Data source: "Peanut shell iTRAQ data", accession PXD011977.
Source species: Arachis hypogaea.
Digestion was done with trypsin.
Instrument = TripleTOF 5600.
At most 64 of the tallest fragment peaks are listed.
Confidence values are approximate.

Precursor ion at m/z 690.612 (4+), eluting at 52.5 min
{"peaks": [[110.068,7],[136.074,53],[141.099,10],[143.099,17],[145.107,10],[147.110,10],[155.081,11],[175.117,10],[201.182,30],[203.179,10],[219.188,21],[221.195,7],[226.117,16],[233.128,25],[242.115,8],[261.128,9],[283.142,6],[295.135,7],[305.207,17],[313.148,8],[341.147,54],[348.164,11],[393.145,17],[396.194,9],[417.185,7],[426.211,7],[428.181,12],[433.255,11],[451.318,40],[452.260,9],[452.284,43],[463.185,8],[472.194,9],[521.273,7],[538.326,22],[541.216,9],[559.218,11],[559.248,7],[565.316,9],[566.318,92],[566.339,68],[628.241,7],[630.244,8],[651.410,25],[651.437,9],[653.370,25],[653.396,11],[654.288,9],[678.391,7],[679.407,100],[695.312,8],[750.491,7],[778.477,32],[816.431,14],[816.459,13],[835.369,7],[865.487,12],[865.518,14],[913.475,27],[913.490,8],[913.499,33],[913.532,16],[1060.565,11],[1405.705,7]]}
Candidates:
1. (+304.21)-FNIVSPGADMSIYFPYSDK(+304.21) (99%)
Calculated monoisotopic mass: 2758.4138 Da | Backbone bonds with an ion: 11 of 18 | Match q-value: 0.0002 | Order not shown by the fragments: P6-Y13
Ion assignments: 679.41 -> b3 | 566.32 -> b2 | 566.34 -> y2 | 341.15 -> int. PGAD | 136.07 -> Y immonium | 452.28 -> b1 | 451.32 -> y1 | 778.48 -> b4 | 651.41 -> a3 | 653.37 -> y3 | 538.33 -> a2 | 226.12 -> int. PGA | 865.52 -> b5 | 816.43 -> y4 | 155.08 -> int. PG | 1060.57 -> y6 | 559.22 -> int. PGADMS | 463.19 -> int. PYSD | 313.15 -> int. SPGA | 913.49 -> y5 | 242.12 -> int. SPG | 1405.71 -> b11-H2O | 521.27 -> int. IYFP